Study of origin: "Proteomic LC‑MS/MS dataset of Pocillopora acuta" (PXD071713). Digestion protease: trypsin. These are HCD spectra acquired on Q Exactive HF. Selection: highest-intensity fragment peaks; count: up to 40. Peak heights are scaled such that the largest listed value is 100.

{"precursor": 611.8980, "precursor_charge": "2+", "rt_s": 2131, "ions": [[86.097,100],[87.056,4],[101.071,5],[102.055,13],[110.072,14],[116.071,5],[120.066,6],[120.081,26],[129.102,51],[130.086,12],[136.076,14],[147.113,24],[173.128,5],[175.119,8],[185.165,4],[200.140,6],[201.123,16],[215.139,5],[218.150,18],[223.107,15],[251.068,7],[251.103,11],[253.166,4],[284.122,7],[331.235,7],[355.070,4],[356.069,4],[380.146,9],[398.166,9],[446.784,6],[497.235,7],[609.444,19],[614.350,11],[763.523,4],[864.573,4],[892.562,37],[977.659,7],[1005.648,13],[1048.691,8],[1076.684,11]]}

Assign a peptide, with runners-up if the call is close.
IRLLLPGELAK [0.99]

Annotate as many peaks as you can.
86.10,Imm-L/I
102.06,Imm-E
129.10,y1-H2O
130.09,y1-NH3
147.11,y1
200.14,y2-H2O
201.12,y2-NH3
218.15,y2
253.17,b2-NH3
284.12,internal PGE
331.24,y3
446.78,b8++
609.44,b5
614.35,y6
763.52,b7
892.56,b8
1005.65,b9
1048.69,a10
1076.68,b10

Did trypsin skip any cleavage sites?
Total missed: 1 (after R2).